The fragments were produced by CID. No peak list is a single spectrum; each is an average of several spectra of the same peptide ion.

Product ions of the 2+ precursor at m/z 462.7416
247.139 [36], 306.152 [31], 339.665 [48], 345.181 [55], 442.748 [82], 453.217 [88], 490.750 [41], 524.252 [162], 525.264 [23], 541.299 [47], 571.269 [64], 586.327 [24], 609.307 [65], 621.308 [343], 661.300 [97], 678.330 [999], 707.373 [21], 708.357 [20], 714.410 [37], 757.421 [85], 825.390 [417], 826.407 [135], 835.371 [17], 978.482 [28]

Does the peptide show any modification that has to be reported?
No.

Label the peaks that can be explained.
678.330: y6
825.390: y7
621.308: y5
524.252: y4
826.407: y7 13C
661.300: y6-NH3
453.217: y3
339.665: y6^2+
247.139: b2
306.152: y2
525.264: y4 13C

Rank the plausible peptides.
1. VFGPAFMR | firm

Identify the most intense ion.
The peak at m/z 678.330 is the ion y6, which here means the last 6 residues (GPAFMR), charge 1+.

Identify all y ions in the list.
y2, y3, y4, y5, y6 and y7.

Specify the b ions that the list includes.
b2.